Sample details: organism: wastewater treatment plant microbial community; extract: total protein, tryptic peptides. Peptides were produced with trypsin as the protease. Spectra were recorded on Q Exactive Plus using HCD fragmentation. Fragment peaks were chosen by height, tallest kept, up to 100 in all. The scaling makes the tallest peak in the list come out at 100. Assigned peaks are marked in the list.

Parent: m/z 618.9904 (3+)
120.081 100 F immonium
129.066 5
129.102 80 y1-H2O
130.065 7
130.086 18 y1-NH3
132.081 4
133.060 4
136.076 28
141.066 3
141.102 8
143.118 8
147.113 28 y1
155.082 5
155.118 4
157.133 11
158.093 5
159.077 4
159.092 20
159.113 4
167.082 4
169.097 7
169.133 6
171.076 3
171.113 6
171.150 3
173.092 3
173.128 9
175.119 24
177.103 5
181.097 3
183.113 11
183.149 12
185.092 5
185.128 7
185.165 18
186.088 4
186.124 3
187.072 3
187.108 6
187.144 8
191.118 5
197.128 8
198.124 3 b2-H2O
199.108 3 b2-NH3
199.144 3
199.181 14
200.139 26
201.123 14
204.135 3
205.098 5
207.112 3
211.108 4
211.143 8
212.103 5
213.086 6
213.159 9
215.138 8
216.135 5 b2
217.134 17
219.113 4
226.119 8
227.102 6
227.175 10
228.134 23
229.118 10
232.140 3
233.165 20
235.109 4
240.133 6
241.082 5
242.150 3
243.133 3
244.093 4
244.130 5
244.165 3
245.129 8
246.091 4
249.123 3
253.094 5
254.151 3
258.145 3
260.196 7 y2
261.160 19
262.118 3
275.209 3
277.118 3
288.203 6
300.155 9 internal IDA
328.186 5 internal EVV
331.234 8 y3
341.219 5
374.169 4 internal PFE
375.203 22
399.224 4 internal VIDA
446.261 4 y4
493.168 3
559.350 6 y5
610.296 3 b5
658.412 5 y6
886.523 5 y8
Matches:
- SKQEHDPFEVVIDALK: high
Calculated mass: 1853.9523 Da; Backbone bonds with an ion: 9 of 15; Order not shown by the fragments: S1-K2, Q3-H5, D6-F8, E9-V10